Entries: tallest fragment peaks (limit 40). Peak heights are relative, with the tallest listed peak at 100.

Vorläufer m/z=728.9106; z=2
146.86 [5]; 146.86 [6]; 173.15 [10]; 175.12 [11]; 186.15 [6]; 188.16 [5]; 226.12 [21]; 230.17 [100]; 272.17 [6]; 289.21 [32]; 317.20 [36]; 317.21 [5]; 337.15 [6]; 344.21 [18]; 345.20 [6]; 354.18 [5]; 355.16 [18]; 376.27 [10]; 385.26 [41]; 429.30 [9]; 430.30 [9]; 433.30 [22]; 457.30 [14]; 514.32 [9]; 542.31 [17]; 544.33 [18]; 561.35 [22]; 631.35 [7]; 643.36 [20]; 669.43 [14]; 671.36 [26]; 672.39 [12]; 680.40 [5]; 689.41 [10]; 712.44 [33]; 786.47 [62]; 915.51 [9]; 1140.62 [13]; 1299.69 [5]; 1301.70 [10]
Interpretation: (tmt)-SPQEPQQGK(tmt)
Chance of being right: 0.99
Alternatives: none
Formula: C57[13C]8H107N15[15N]2O20
Explained intensity: 67%
Bonds covered: 7 of 8
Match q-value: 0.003
Protein: Lck-interacting transmembrane adapter 1 (LIME1, Q9H400)
Precursor neutral mass: 1455.807 Da
Residues whose order the peaks leave open: P2-Q3
Peak identities: y1+ at 376.27, y2+ at 433.30, y3+ at 561.35, y4+ at 689.41, y5+ at 786.47, y6+ at 915.51, y8+ at 1140.62, b1+ at 317.20, b3+ at 542.31, b4+ at 671.36, y3-NH3+ at 544.33, y4-NH3+ at 672.39, a1+ at 289.21, a3+ at 514.32, a4+ at 643.36, internal PQ at 226.12, internal PQE-H2O at 337.15, internal PQQ at 354.18, internal PQE at 355.16, cleaved tag at 230.17

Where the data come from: The study's record names Homo sapiens and Bos taurus. Sample conditions: strain: MM.1S; material: cells. Proteolytic enzyme: trypsin. Spectra were acquired by HCD fragmentation; the instrument was Orbitrap Fusion Lumos.